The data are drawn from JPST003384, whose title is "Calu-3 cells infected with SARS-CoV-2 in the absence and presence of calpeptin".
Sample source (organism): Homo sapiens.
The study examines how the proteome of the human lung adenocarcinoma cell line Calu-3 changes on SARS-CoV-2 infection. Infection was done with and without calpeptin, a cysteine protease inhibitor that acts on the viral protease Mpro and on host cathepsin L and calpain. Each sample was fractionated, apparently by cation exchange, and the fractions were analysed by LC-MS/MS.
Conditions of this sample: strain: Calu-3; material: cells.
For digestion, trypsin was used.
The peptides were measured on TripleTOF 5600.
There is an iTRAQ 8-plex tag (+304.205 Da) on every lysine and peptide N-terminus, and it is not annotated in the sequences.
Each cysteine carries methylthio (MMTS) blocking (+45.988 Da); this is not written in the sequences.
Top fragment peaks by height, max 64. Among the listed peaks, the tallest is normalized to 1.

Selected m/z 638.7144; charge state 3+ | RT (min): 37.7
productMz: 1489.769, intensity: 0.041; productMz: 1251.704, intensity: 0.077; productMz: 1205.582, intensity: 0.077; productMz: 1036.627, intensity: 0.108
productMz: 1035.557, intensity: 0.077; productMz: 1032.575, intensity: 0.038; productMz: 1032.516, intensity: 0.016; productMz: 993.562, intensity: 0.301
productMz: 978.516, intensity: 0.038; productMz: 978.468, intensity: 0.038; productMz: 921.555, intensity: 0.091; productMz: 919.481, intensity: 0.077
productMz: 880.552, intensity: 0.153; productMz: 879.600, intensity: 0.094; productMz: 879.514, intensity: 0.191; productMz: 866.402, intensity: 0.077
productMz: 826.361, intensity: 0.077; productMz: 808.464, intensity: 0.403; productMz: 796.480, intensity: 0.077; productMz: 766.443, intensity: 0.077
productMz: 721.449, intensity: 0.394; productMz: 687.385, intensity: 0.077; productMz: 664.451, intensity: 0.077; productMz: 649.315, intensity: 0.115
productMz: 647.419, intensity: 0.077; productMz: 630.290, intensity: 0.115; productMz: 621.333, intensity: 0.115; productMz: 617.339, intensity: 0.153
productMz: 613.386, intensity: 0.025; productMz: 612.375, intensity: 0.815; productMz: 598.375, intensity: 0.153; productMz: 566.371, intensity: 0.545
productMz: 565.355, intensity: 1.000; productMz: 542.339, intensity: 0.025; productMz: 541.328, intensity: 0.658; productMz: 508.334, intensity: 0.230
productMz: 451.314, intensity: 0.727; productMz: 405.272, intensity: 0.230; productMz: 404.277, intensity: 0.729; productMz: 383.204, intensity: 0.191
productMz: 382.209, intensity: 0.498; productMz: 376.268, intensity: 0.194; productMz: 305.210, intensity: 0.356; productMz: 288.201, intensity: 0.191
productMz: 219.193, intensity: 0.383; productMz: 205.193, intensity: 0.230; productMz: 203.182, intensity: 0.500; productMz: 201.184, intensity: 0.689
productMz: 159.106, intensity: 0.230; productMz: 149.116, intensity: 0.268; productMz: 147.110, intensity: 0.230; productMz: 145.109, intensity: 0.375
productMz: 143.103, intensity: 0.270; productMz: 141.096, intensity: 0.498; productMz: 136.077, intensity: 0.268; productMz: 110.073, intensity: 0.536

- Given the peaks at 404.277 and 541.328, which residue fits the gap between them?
  That is a gap of 137.051, so it matches histidine (H) (residue mass 137.059).

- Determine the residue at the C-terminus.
  K (lysine).

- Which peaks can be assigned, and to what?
  451.314 → y1
508.334 → y2
565.355 → y3
721.449 → y5
921.555 → y7
404.277 → b1
541.328 → b2
612.375 → b3
766.443 → b5
993.562 → b7
617.339 → b10-NH3(2+)
305.210 → intact tag

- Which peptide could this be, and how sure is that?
  VHAPGLNLSGVGGK (confident)

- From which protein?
  Neuroblast differentiation-associated protein AHNAK (AHNAK, Q09666), residues 5324 to 5337.

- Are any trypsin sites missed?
  Count: 0.

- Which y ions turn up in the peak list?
  y1, y2, y3, y5 and y7.

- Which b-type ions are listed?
  b1, b2, b3, b5 and b7.